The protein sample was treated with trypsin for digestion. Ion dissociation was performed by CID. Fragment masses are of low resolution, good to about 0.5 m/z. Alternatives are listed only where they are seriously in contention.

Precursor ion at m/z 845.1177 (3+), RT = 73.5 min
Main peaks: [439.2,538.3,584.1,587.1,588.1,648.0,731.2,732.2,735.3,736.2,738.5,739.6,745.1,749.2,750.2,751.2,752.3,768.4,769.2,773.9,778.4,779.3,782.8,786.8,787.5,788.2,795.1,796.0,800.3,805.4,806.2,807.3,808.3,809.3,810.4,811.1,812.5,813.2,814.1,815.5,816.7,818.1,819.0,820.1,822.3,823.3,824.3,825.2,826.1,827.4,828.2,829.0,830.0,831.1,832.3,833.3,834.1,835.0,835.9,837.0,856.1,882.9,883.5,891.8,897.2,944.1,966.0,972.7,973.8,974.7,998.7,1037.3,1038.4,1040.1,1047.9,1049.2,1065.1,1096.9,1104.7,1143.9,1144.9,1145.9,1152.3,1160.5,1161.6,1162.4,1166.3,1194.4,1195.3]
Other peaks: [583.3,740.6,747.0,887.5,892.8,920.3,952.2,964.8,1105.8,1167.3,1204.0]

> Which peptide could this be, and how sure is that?
1. VLLIVNVASQC(cam)GLTNSNYPELTK: 99%

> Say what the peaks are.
{"973.8": "b18++", "587.1": "y5+", "891.8": "y16++", "751.2": "b7+", "822.3": "b8+", "1047.9": "y19++", "1065.1": "y9+", "1037.3": "b10+", "1166.3": "y10+", "439.2": "b4+", "1167.3": "y10+ isotope"}